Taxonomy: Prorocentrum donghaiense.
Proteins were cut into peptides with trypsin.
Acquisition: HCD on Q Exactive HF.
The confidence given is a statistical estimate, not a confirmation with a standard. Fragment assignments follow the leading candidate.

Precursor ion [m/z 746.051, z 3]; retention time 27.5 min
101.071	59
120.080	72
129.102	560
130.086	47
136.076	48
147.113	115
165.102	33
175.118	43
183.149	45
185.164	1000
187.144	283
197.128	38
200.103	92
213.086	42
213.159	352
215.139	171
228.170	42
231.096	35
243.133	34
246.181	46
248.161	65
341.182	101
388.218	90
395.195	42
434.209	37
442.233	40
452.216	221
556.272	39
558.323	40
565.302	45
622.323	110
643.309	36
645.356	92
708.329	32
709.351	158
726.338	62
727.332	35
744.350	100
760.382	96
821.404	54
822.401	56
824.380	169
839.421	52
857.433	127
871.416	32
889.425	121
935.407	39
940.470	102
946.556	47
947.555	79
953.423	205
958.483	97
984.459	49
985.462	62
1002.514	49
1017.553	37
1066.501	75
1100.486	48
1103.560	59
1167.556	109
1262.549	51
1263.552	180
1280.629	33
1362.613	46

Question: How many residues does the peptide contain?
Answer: Residue count: 21.

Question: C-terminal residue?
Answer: Lysine (K)

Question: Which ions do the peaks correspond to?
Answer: 147.113 is y1+; 248.161 is y2+; 395.195 is y3+; 452.216 is y4+; 565.302 is y5+; 622.323 is y6+; 709.351 is y7+; 824.380 is y8+; 953.423 is y9+; 1066.501 is y10+; 1167.556 is y11+; 1280.629 is y12+; 213.159 is b2+; 129.102 is y1-H2O+; 130.086 is y1-NH3+; 388.218 is y4-CH4SO+; 434.209 is y4-H2O+; 558.323 is y6-CH4SO+; 645.356 is y7-CH4SO+; 760.382 is y8-CH4SO+; 889.425 is y9-CH4SO+; 935.407 is y9-H2O+; 1002.514 is y10-CH4SO+; 1103.560 is y11-CH4SO+; 726.338 is y14-NH3++; 185.164 is a2+; 187.144 is int. TI-CO; 197.128 is int. VP; 213.086 is int. PD; 215.139 is int. TI; 243.133 is int. IE; 341.182 is int. PDK; 556.272 is int. PDKTN

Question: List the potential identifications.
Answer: IVPDKTNSTITIEDSGIGM(+15.99)TK (high, 99%)

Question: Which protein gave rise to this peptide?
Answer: Histidine kinase/HSP90-like ATPase domain-containing protein (PCOR1329_LOCUS13902, A0ABN9QPX7, Prorocentrum cordatum), residues 65 to 85; it is shared, with other genes numbering 4.